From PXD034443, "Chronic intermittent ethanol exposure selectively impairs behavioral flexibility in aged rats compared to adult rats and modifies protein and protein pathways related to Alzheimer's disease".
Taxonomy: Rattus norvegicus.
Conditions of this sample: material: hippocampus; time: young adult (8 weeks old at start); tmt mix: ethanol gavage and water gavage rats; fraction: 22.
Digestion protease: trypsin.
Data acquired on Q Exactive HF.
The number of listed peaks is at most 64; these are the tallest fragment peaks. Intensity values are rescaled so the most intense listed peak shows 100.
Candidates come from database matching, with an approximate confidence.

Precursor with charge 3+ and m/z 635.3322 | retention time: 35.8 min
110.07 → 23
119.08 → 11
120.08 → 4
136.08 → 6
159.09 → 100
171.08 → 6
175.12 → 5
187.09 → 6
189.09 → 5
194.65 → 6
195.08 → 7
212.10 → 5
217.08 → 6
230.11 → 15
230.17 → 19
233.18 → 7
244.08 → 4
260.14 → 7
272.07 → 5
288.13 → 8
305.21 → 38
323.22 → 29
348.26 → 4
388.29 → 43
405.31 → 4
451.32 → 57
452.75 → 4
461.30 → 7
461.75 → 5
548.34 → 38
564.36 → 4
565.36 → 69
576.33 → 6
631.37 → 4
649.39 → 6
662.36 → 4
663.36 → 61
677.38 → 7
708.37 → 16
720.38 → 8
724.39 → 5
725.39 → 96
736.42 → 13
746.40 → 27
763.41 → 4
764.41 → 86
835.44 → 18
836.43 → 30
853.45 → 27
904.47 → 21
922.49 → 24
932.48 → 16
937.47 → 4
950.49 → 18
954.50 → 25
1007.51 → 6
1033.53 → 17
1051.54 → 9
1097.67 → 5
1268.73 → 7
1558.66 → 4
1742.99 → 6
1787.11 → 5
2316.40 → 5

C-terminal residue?
K (lysine).

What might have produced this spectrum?
DK[+304.2071]DTWTQC[+57.0215]NK[+304.2071], probability 0.99

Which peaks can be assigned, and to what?
451.32 (y1); 565.36 (y2); 725.39 (y3); 853.45 (y4); 954.50 (y5); 548.34 (b2); 663.36 (b3); 764.41 (b4); 950.49 (b5); 1051.54 (b6); 708.37 (y3-NH3); 835.44 (y4-H2O); 836.43 (y4-NH3); 937.47 (y5-NH3); 746.40 (b4-H2O); 932.48 (b5-H2O); 1033.53 (b6-H2O); 736.42 (a4); 922.49 (a5); 189.09 (internal DT-CO); 212.10 (internal TQ-H2O); 217.08 (internal DT); 230.11 (internal TQ); 260.14 (internal TW-CO); 288.13 (internal TW); 631.37 (internal K[+304.2071]DT-H2O); 649.39 (internal K[+304.2071]DT); 159.09 (immonium W); 305.21 (tag ion)

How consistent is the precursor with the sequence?
Calculated m/z 635.3324 implies an error of -0.4 ppm.

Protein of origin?
ADAM metallopeptidase domain 22 (Adam22, A0A8I5Y6E8), residues 583 to 592; it is shared, with other genes numbering 2.

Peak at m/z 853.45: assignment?
The identity of the m/z 853.45 peak is y4: the last 4 residues (QCNK), charge 1+.

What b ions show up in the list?
b2, b3, b4, b5 and b6.